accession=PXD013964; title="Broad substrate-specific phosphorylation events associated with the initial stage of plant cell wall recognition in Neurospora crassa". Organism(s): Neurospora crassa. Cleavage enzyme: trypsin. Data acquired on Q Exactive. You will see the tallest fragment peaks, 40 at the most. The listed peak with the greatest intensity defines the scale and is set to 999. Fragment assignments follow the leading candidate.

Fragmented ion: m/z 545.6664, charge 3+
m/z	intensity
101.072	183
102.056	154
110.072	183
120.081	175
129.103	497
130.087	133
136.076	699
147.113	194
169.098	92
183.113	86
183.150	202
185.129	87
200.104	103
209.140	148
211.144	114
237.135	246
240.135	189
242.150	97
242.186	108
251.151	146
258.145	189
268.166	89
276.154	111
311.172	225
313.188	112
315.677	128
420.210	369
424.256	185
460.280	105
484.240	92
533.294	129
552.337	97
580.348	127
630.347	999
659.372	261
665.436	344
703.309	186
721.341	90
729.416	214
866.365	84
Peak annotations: 101.072 = immonium Q, 102.056 = immonium E, 129.103 = y1-H2O, 130.087 = y1-NH3, 147.113 = y1, 240.135 = internal PAA, 242.186 = b2, 258.145 = y2-H2O, 268.166 = internal PIG, 276.154 = y2, 311.172 = internal PAAA, 313.188 = internal AIQ, 315.677 = y6++, 420.210 = y4, 424.256 = internal PAAAI, 484.240 = internal PIGSE, 533.294 = y5, 630.347 = y6, 665.436 = b7, 729.416 = y7
Ranked matches:
#1 LKIPAAAIQVPIGSEK (0.99)
Calculated mass: 1633.9767 Da
Mass error: +0.4 ppm
Matched intensity: 58%
Cleavages seen: 8 of 15
Organism: Neurospora crassa
Neutral mass: 1633.977 Da